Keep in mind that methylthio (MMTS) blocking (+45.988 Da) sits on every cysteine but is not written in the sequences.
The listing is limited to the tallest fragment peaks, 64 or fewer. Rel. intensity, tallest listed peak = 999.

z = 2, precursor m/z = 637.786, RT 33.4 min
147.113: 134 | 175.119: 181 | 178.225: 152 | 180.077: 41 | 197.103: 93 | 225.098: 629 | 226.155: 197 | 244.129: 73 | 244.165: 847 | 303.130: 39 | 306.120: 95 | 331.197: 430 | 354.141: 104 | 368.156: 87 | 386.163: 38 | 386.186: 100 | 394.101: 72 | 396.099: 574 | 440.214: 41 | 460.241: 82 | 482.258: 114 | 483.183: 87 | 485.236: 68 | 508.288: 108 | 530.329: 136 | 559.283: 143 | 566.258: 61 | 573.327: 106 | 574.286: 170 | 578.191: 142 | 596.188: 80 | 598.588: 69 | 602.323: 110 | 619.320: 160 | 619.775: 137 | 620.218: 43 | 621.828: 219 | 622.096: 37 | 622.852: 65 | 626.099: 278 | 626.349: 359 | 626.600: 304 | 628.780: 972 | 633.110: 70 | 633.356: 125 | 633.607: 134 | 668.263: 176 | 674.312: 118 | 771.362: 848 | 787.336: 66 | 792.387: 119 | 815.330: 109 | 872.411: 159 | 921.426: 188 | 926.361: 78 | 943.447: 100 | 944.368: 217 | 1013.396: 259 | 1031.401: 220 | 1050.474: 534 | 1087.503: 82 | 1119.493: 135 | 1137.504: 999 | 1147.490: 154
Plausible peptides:
1. HSEEANFESPK (99%)
Chemical formula: C54H79N15O21 | Backbone bonds with an ion: 9 of 10 | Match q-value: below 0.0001
Peak assignments:
147.113: 134 <y1> | 175.119: 181 <?> | 178.225: 152 <?> | 180.077: 41 <?> | 197.103: 93 <a2> | 225.098: 629 <b2> | 226.155: 197 <y2-H2O> | 244.129: 73 <?> | 244.165: 847 <y2> | 303.130: 39 <?> | 306.120: 95 <?> | 331.197: 430 <y3> | 354.141: 104 <b3> | 368.156: 87 <?> | 386.163: 38 <?> | 386.186: 100 <?> | 394.101: 72 <?> | 396.099: 574 <?> | 440.214: 41 <?> | 460.241: 82 <y4> | 482.258: 114 <?> | 483.183: 87 <b4> | 485.236: 68 <?> | 508.288: 108 <?> | 530.329: 136 <?> | 559.283: 143 <?> | 566.258: 61 <?> | 573.327: 106 <?> | 574.286: 170 <?> | 578.191: 142 <?> | 596.188: 80 <?> | 598.588: 69 <?> | 602.323: 110 <?> | 619.320: 160 <?> | 619.775: 137 <?> | 620.218: 43 <?> | 621.828: 219 <?> | 622.096: 37 <?> | 622.852: 65 <?> | 626.099: 278 <?> | 626.349: 359 <?> | 626.600: 304 <?> | 628.780: 972 <precursor-H2O²⁺> | 633.110: 70 <?> | 633.356: 125 <?> | 633.607: 134 <?> | 668.263: 176 <b6> | 674.312: 118 <?> | 771.362: 848 <?> | 787.336: 66 <a7> | 792.387: 119 <y7> | 815.330: 109 <b7> | 872.411: 159 <?> | 921.426: 188 <y8> | 926.361: 78 <b8-H2O> | 943.447: 100 <?> | 944.368: 217 <b8> | 1013.396: 259 <b9-H2O> | 1031.401: 220 <b9> | 1050.474: 534 <y9> | 1087.503: 82 <?> | 1119.493: 135 <y10-H2O> | 1137.504: 999 <y10> | 1147.490: 154 <?>

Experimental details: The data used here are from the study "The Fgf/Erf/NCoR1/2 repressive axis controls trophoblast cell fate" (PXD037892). Sample organism: Mus musculus. Sample conditions: strain: TSGFP trophoblast stem cell line; material: trophoblast stem cells; genotype: Tbl1x-3xFlag overexpression; treatment: PD0325901; dose: 3 µM; extract: anti-FLAG co-immunoprecipitation of nuclear extract, on-bead digest; method: Orbitrap Fusion Lumos. Digested with trypsin. MS2 fragmentation method: HCD.